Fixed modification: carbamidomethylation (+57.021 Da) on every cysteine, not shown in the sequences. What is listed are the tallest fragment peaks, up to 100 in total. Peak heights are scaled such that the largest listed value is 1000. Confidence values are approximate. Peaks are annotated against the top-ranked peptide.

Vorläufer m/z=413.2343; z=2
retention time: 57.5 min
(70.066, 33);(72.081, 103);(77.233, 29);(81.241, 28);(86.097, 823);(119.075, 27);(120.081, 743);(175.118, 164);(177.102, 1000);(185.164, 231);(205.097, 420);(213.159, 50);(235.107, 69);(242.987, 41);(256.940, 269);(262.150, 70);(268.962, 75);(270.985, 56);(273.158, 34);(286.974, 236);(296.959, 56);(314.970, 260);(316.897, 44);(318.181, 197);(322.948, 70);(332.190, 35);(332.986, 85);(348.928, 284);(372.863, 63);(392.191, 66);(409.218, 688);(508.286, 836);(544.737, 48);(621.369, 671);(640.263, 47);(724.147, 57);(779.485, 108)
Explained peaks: 177.102: a2 | 508.286: y4 | 86.097: immonium L/I | 120.081: immonium F | 409.218: y3 | 621.369: y5 | 205.097: b2 | 185.164: int(LV-CO) | 318.181: b3 | 175.118: y1 | 72.081: immonium V | 262.150: y2 | 235.107: int(FS) | 392.191: y3-NH3 | 213.159: int(LV)
Candidates:
#1 GFLVFSR, near certain, 99%
Modifications: none; Theoretical neutral mass: 824.4545 Da; Intensity explained: 76%; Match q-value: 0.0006

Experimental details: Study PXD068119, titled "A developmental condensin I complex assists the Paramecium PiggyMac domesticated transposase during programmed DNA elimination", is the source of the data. The sample was prepared from Paramecium tetraurelia. Digestion: trypsin. Instrument | timsTOF Pro 2.